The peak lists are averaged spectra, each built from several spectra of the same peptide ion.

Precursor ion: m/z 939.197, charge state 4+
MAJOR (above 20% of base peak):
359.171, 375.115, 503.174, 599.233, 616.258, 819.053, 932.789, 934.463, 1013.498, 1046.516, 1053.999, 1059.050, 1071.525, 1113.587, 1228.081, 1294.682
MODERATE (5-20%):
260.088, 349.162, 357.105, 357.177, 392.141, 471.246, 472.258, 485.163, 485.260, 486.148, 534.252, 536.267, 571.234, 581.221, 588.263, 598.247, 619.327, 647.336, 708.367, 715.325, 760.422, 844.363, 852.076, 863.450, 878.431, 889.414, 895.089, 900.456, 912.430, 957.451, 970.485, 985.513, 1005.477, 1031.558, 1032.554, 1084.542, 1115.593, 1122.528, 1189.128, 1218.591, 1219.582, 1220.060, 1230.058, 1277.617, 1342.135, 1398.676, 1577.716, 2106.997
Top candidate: SGDDQLVEIIEVPN(deam)HPWFVAC(cam)QFHPEFTSTPR, probability 0.99
Formula: C170H245N43O52S | Calculated mass: 3752.7569 Da | Bonds covered: 16 of 31 | Protein: CTP synthase (pyrG, P0A7E5) | Protein positions: 492-523 | Organism: Escherichia coli
Interpreted peaks:
b3: 260.09
b4-H2O: 357.11
DQL internal: 357.18
b4: 375.12
b5-H2O: 485.16
EIIE internal: 485.26
b5-NH3: 486.15
b5: 503.17
y9++: 536.27
a6: 588.26
b6-H2O: 598.25
b6-NH3: 599.23
b6: 616.26
y6: 708.37
b7: 715.33
b8: 844.36
y15++: 912.43
y8: 934.46
b9: 957.45
y16++: 1005.48
y17++: 1054.00
y9: 1071.53
y27+++: 1084.54
y18++: 1122.53
y10: 1218.59
y10 13C: 1219.58
y20-NH3++: 1220.06
b23++: 1342.14
y13: 1577.72
y17: 2107.00

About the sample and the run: Origin (species): Escherichia coli. Peptide fragmentation: HCD.